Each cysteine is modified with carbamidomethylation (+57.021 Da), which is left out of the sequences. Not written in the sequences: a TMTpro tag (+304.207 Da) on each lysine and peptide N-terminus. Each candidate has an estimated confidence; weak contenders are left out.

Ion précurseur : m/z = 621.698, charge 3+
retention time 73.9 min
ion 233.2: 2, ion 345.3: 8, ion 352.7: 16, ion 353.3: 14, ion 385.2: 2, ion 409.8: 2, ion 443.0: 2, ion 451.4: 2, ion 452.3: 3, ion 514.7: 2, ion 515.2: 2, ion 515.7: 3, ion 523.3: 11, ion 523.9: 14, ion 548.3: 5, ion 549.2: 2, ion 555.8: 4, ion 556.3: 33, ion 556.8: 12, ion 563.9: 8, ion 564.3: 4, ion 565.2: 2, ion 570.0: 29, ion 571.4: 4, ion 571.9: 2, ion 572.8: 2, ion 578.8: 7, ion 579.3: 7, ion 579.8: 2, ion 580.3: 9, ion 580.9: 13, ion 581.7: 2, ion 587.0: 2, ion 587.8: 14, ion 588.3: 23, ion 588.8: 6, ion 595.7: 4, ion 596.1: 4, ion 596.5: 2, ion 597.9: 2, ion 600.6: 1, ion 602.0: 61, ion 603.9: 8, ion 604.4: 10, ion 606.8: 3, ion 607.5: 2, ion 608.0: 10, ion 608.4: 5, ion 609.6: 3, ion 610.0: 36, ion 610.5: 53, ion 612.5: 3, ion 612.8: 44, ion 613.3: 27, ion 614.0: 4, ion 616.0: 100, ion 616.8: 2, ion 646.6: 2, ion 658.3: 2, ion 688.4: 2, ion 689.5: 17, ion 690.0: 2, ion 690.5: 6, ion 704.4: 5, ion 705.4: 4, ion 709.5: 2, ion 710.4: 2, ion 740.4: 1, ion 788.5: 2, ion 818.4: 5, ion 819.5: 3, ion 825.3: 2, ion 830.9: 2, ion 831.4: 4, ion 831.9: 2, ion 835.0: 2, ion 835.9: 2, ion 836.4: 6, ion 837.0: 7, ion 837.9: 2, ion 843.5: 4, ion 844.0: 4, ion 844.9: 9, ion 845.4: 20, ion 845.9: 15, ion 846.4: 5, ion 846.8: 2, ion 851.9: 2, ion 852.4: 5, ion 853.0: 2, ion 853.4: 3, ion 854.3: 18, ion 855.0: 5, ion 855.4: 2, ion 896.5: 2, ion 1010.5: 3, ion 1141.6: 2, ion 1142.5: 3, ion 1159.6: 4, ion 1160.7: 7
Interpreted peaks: y4+ 548.3 | y5+ 704.4 | y5++ 352.7 | y9++ 587.8 | b3+ 689.5 | b4+ 818.4 | b7+ 1159.6 | b7++ 580.3 | b11++ 845.4 | b2-H2O+ 556.3 | y8++ or b6++ 523.3 | precursor-H2O+++ 616.0 | y4+ 13C 549.2
Proposed sequence: RLDELIDRYPLR, probability 99%
Modified residues: only the fixed ones
Molecular formula: C77[13C]7H140N22[15N]2O23
Bonds covered: 5 of 11
Organism: Streptomyces formicae
Stretches of unproven order: R1-D3, L5-D7, Y9-L11

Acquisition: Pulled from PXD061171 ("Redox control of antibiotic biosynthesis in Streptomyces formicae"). Derived from Streptomyces formicae. Experimental condition: material: whole-cell biomass; medium: SFM agar; time: 5 days growth. Peptides were generated by digestion with trypsin. Instrument: Orbitrap Eclipse (fragmentation by CID). Fragment m/z values are accurate only to about 0.5.